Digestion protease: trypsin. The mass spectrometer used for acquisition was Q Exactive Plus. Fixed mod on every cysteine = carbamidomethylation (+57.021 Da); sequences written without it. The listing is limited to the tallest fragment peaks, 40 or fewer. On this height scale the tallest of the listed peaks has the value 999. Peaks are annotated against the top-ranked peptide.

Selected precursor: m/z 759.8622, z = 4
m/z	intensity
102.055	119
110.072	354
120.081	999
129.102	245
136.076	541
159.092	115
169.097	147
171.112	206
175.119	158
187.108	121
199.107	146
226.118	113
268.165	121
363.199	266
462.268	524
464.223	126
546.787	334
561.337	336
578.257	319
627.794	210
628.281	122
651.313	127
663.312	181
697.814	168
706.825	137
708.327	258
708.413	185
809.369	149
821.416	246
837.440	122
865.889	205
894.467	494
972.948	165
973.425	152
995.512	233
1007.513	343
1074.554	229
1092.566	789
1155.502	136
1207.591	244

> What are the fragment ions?
175.119 -> y_1 +R; 363.199 -> y_3 +ST; 462.268 -> y_4 +V; 561.337 -> y_5 +V; 708.413 -> y_6 +F; 837.440 -> y_7 +E; 894.467 -> y_8 +G; 995.512 -> y_9 +T; 1092.566 -> y_10 +P; 546.787 -> y_10^2+; 1207.591 -> y_11 +D; 1155.502 -> b_11; 578.257 -> b_11^2+; 627.794 -> b_12^2+ +V; 663.312 -> b_13^2+ +A; 706.825 -> b_14^2+ +S; 865.889 -> b_17^2+ +FGN; 972.948 -> b_19^2+ +VD; 1074.554 -> y_10-18; 464.223 -> b_4-18; 697.814 -> b_14-18^2+; 169.097 -> internal PA; 171.112 -> internal VA; 187.108 -> internal VS; 199.107 -> internal PT; 102.055 -> imm E; 110.072 -> imm H; 120.081 -> imm F

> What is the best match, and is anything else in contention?
TDKHPAADFGDVASFGNVDPTGEFVVSTR, probability 99%

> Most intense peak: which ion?
The signal at m/z 120.081 corresponds to imm F, namely the immonium ion of phenylalanine.

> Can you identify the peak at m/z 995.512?
It is y_9 at m/z 995.512: the last 9 residues (TGEFVVSTR), charge 1+.